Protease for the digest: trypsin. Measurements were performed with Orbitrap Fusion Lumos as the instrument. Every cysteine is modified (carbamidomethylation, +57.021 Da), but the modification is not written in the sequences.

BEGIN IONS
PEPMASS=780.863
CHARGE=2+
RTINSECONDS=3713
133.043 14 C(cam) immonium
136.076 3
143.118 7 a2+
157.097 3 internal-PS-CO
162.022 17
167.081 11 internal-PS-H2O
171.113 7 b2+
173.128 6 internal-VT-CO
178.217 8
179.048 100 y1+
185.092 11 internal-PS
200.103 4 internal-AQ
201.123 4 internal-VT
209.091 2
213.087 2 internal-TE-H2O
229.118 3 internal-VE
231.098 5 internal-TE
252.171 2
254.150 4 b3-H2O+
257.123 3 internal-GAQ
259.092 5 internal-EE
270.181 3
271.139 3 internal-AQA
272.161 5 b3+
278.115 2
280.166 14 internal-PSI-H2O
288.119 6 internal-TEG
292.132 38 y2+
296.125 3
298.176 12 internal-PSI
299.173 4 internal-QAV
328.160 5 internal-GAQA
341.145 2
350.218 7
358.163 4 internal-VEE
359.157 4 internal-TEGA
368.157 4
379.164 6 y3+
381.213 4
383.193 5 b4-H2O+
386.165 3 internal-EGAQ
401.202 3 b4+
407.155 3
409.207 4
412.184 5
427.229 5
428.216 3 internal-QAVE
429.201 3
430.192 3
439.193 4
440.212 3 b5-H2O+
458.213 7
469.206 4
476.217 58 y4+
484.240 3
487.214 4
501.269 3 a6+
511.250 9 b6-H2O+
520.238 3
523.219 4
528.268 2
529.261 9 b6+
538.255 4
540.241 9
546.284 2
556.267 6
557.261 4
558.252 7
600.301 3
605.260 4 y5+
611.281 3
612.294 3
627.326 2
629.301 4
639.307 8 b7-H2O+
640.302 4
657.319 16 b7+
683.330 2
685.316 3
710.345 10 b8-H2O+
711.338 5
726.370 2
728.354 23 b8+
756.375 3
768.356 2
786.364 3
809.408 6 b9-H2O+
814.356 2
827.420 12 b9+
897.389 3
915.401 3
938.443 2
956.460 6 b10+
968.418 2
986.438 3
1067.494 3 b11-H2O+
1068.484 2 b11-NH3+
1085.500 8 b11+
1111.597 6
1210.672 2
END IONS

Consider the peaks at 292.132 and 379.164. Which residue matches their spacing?
Observed 87.032, residue mass 87.032, matched to serine (S).

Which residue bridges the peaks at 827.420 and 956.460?
A gap of 129.040 fits glutamate (E), residue mass 129.043.

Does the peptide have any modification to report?
The answer is no.

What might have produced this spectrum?
AVTEGAQAVEEPSIC
Reliability: very high, 99%

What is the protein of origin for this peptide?
NADH-ubiquinone oxidoreductase 75 kDa subunit, mitochondrial (NDUFS1, P28331), residues 713 to 727.

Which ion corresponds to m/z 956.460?
m/z 956.460 is b10+: the first 10 residues (AVTEGAQAVE), charge 1+.